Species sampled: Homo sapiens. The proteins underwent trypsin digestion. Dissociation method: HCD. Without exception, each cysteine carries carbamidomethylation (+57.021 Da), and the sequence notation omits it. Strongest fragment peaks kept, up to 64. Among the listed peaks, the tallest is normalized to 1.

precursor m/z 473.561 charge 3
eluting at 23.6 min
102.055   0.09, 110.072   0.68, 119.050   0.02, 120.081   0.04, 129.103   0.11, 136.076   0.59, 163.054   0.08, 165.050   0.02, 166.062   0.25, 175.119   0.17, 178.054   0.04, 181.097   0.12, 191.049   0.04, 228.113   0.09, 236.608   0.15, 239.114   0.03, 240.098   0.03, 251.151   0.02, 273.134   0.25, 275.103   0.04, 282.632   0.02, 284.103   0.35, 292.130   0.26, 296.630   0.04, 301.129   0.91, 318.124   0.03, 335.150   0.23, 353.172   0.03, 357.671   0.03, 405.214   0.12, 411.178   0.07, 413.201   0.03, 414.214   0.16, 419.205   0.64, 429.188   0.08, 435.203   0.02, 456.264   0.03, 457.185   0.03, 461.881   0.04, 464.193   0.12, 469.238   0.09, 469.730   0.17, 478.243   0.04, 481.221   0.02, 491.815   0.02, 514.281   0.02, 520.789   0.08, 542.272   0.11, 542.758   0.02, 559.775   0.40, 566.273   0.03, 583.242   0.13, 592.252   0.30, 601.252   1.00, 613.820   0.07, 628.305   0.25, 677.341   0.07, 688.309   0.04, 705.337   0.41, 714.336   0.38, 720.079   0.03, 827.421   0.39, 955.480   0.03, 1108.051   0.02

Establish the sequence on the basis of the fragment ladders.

The neutral mass of the precursor (m/z 473.561, 3+) is 1417.661 Da.

y ions: C-terminus first, starting mass water plus a proton (19.018):
y1 175.119: +156.101 = R
y2 335.150: +160.031 = C(+57.02)
y4 601.252: +266.102 = possibly E + H (order not shown)
y5 714.336: +113.084 = L/I
y6 827.421: +113.085 = L/I
y7 955.480: +128.059 = Q
MH+ exceeds the last y ion by 463.19, corresponding to an unresolved gap

The b ions, taken from the N-terminus, build up from a proton (1.007):
b2 301.129: +300.122 = possibly H + Y, or N + W (order not shown)
b3 464.193: +163.064 = Y
b4 592.252: +128.059 = Q
b5 705.337: +113.085 = L/I

Together the steps give [gap 300.122]YQLL[gap 266.102]CR, with each open stretch written as its mass. L = Leu or Ile.

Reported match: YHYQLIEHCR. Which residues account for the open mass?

300.122: YH, 300.122 by calculation
266.102: EH, 266.102 by calculation
Total: 1417.656 Da calculated, 1417.661 Da from the precursor.

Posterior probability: 99%
Fragment assignments:
601.252 → y4
301.129 → b2
110.072 → immonium H
419.205 → y9^3+
136.076 → immonium Y
705.337 → b5
559.775 → y8^2+
827.421 → y6
714.336 → y5
592.252 → b4
292.130 → int YQ
273.134 → a2
628.305 → y9^2+
335.150 → y2
175.119 → y1
469.730 → y7-NH3^2+
414.214 → y6^2+
236.608 → y3^2+
583.242 → y4-H2O
464.193 → b3
405.214 → int YQL
542.272 → int HYQL
469.238 → y7-H2O^2+
102.055 → immonium E
429.188 → int HYQ
677.341 → a5
478.243 → y7^2+
296.630 → b4^2+
688.309 → b5-NH3
353.172 → b5^2+
318.124 → y2-NH3
955.480 → y7
357.671 → y5^2+